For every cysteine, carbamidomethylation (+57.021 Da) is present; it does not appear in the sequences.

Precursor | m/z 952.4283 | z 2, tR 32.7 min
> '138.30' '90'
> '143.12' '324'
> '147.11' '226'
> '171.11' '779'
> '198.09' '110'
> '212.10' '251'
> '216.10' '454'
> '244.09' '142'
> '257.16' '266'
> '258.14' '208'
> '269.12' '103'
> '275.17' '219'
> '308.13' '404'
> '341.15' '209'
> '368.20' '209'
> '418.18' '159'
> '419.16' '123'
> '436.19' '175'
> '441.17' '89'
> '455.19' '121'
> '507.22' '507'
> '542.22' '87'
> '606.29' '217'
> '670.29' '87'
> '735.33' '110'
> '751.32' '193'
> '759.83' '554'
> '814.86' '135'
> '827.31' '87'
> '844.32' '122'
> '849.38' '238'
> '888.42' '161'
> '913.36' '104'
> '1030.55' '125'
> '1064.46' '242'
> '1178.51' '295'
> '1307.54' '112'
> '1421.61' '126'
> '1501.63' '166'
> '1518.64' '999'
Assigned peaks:
- 147.11: y_1 +K
- 436.19: y_3 +Q(+0.98)C
- 507.22: y_4 +A
- 606.29: y_5 +V
- 735.33: y_6 +E
- 849.38: y_7 +N
- 1064.46: y_9 +SQ
- 1178.51: y_10 +N
- 1307.54: y_11 +E
- 1421.61: y_12 +N
- 1518.64: y_13 +P
- 759.83: y_13++
- 171.11: b_2 +VA
- 258.14: b_3 +S
- 418.18: y_3-H2O
- 419.16: y_3-NH3
- 1501.63: y_13-NH3
- 751.32: y_13-NH3++
- 814.86: y_14-H2O++
- 368.20: b_4-H2O
- 143.12: a_2
- 198.09: internal SQ-H2O
- 212.10: internal PN
- 216.10: internal SQ
- 244.09: internal NE
- 341.15: internal PNE
- 455.19: internal PNEN
Ranking:
- VASQPNENSQNEVAQ(+0.98)CK (0.99)
PTMs: deamidation on Q15
Chemical formula: C75H122N24O32S
Explained intensity: 79%
Bond coverage: 13 of 16
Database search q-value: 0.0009
Neutral mass: 1902.842 Da

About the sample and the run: Species listed for the study: Caenorhabditis elegans and Homo sapiens. The sample was digested using trypsin. Which instrument and fragmentation? Q Exactive HF and HCD.